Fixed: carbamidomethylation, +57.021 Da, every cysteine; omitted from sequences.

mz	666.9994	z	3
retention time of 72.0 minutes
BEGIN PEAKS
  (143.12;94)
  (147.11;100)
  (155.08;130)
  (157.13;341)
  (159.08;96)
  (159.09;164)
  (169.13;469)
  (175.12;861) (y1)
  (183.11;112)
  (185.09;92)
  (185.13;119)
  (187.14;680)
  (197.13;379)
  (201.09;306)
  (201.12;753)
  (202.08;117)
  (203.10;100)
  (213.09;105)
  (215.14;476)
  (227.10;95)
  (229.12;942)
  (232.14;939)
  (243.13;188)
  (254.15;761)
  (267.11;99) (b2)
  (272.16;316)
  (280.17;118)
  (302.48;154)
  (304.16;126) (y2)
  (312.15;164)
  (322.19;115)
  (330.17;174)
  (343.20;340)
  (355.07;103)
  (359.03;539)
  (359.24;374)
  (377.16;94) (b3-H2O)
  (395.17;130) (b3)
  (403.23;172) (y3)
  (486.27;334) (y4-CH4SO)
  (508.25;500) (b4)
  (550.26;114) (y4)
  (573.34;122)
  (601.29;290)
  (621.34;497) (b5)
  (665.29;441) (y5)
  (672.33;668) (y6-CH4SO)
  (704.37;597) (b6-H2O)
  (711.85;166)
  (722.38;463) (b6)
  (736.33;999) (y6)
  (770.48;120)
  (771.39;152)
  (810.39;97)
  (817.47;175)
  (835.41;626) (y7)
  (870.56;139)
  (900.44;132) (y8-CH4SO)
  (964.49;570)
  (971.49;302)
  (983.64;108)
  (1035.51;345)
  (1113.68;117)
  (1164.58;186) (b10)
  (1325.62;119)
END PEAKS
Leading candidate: HEQIITLEAEVADM[Oxidation]VER
Confidence: near certain
Close rivals: none in contention
PTMs: oxidation on M14; Calculated monoisotopic mass: 1997.9728 Da; Precursor error: +1.8 ppm; Bond coverage: 12 of 16; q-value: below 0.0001; Precursor neutral mass: 1997.976 Da; Order not fixed by the main ion series: H1-E2, L7-E10

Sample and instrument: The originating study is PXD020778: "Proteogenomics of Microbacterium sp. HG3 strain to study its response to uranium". Species sampled: Microbacterium sp. Proteolysis was carried out with trypsin. The experiment used Q Exactive HF as its mass spectrometer.